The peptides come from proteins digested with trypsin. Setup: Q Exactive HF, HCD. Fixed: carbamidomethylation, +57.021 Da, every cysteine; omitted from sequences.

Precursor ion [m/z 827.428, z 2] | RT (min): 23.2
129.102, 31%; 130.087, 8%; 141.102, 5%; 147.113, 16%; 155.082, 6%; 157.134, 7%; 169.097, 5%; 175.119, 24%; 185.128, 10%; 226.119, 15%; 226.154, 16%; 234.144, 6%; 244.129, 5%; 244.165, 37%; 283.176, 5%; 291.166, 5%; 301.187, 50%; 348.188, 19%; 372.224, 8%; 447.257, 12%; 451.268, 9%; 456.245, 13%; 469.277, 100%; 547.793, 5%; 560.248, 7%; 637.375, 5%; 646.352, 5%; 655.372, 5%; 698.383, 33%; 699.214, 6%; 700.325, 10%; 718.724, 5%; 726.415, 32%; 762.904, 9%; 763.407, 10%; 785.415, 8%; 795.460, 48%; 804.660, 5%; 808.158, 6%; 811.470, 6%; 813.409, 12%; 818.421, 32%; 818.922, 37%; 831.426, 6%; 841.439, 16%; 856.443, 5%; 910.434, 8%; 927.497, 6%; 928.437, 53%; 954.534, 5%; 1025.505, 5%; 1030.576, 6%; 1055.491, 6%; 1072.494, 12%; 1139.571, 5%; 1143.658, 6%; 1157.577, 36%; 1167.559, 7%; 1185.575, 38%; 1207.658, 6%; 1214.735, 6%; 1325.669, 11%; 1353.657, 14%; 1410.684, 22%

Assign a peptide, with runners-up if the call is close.
EESPTRIN[+0.9840]GSIPAGPK (prob. 0.98)

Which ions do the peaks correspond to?
* 129.102 = y1-H2O+
* 130.087 = y1-NH3+
* 141.102 = int. PA-CO
* 147.113 = y1+
* 155.082 = int. GP
* 169.097 = int. PA
* 226.119 = int. PAG
* 226.154 = y2-H2O+
* 244.165 = y2+
* 283.176 = y3-H2O+
* 301.187 = y3+
* 372.224 = y4+
* 469.277 = y5+
* 646.352 = y13-NH3++
* 698.383 = y14++
* 700.325 = b6+
* 726.415 = y8+
* 762.904 = y15++
* 763.407 = y15++ isotope
* 785.415 = a7+
* 813.409 = b7+
* 818.421 = precursor-H2O++
* 818.922 = precursor-H2O++ isotope
* 841.439 = y9+
* 910.434 = b8-H2O+
* 928.437 = b8+
* 954.534 = y10+
* 1072.494 = b10+
* 1157.577 = a11+
* 1167.559 = b11-H2O+
* 1185.575 = b11+
* 1325.669 = a13+
* 1353.657 = b13+
* 1410.684 = b14+

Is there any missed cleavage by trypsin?
Total missed: 1 (after R6).

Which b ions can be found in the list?
b6, b7, b8, b10, b11, b13 and b14.

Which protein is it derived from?
NAD-dependent protein deacylase sirtuin-6 (SIRT6, Q8N6T7), residues 301 to 316.

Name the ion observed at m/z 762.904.
mz=762.904; ion=y15++; description=the last 15 residues (ESPTRINGSIPAGPK), charge 2+